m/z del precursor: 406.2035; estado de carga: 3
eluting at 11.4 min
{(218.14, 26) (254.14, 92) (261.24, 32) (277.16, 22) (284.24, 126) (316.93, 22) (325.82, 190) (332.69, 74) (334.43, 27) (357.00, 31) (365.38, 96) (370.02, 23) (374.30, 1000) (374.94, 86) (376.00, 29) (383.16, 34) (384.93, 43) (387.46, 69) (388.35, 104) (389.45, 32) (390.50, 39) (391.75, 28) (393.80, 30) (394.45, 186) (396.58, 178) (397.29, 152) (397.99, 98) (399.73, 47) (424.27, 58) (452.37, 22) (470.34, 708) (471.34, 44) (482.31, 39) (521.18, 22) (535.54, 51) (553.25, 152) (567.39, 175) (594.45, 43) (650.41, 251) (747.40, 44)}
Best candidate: RPTDPPEYNK - confident
Modifications: none
Molecular formula: C53H81N15O18
Mass error: +0.2 ppm
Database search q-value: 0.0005
Organism: Magallana gigas
Precursor neutral mass: 1215.589 Da
Order not shown by the fragments: R1-P2, T3-D4, N9-K10
Interpreted peaks: 254.14 -> b2; 261.24 -> y2; 284.24 -> b5 2+; 325.82 -> y5 2+; 332.69 -> b6 2+; 365.38 -> y6-H2O 2+; 374.30 -> y6 2+; 388.35 -> b7-H2O 2+; 397.29 -> b7 2+; 424.27 -> y3; 470.34 -> b4; 471.34 -> b4 isotope; 482.31 -> y8 2+; 553.25 -> y4; 567.39 -> b5; 650.41 -> y5; 747.40 -> y6

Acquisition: Sample source (organism): Magallana gigas. The sample: material: gill mitochondria. The proteins had been digested by trypsin. MS2 fragmentation method: CID. Fragments were measured at unit resolution, so match them within 0.5 m/z.